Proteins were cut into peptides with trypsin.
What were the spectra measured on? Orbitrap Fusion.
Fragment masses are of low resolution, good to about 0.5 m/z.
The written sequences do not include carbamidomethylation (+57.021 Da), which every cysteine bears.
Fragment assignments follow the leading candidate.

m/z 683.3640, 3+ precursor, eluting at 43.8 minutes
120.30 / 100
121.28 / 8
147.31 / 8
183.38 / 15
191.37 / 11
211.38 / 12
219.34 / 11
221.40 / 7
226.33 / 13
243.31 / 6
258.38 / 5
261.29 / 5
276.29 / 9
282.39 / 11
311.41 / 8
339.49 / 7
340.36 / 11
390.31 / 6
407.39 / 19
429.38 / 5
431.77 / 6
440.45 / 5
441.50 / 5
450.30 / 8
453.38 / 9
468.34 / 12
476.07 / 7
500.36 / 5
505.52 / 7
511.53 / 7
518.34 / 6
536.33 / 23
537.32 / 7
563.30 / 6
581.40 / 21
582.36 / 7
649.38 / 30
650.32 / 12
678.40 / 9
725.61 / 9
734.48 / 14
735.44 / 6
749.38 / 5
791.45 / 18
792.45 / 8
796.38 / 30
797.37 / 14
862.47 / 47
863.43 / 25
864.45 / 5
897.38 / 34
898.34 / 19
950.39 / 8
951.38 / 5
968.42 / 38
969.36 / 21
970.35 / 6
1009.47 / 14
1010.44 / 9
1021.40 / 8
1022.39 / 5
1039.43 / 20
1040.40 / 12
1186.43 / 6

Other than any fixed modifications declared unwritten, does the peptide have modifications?
Modifications to report: none.

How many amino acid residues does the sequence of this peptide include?
Residues: 19.

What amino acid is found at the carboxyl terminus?
It is lysine (K).

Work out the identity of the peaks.
276.29 y(2); 407.39 y(3); 536.33 y(4); 649.38 y(5); 796.38 y(6); 897.38 y(7); 968.42 y(8); 1039.43 y(9); 1186.43 y(10); 734.48 y(13)(2+); 468.34 b(5); 581.40 b(6); 678.40 b(7); 791.45 b(8); 862.47 b(9); 431.77 b(9)(2+); 1009.47 b(10); 505.52 b(10)(2+); 518.34 y(4)-H2O; 950.39 y(8)-H2O; 725.61 y(13)-H2O(2+); 450.30 b(5)-H2O; 563.30 b(6)-H2O; 120.30 imm. F; 537.32 y(4) iso1; 582.36 b(6) iso1; 650.32 y(5) iso1; 792.45 b(8) iso1; 797.37 y(6) iso1; 863.43 b(9) iso1; 898.34 y(7) iso1; 951.38 y(8)-H2O iso1; 969.36 y(8) iso1; 1010.44 b(10) iso1; 1040.40 y(9) iso1

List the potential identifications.
#1 AGPLELPLAFAATFIEMEK, very strong, 99%

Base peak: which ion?
That peak, m/z 120.30, is imm. F: the immonium ion of phenylalanine.

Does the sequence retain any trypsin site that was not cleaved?
No missed cleavages.